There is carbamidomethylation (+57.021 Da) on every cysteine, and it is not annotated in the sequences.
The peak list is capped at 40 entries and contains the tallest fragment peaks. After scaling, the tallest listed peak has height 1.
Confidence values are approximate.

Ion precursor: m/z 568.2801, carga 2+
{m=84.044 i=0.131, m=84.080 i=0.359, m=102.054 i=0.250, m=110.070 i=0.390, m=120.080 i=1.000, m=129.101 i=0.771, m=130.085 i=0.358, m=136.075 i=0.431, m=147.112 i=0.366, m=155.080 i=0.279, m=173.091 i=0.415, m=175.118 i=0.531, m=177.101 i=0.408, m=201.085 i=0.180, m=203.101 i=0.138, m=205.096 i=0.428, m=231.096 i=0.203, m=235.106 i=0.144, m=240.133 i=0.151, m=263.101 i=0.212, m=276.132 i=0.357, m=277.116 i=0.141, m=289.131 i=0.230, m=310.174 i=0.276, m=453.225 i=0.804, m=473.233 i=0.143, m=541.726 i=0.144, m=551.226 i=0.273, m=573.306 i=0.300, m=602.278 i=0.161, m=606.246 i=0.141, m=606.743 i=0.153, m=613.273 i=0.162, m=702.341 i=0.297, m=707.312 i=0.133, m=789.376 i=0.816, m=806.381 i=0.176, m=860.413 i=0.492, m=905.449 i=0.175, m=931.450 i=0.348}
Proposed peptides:
* GFAASEAQQAR (near certain, 99%)
Modifications: none
Calculated monoisotopic mass: 1134.5418 Da
Error: +3.4 ppm
Bonds covered: 6 of 10
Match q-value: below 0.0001
Source protein: C2H2-type domain-containing protein (TGME49_261960, S8F4J6)
Residues: 386-396
Taxon: Toxoplasma gondii
Residues whose order the peaks leave open: G1-F2, A7-A10
Marked peaks: 84.04 imm(E-18); 102.05 imm(E); 120.08 imm(F); 175.12 y1; 177.10 a2; 205.10 b2; 276.13 b3; 573.31 y5; 702.34 y6; 789.38 y7; 860.41 y8; 931.45 y9

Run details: In terms of species, the sample is from Toxoplasma gondii ME49. Conditions of this sample: strain: ME49; extract: in-gel tryptic digest. For digestion, trypsin was used. Run on Orbitrap Eclipse.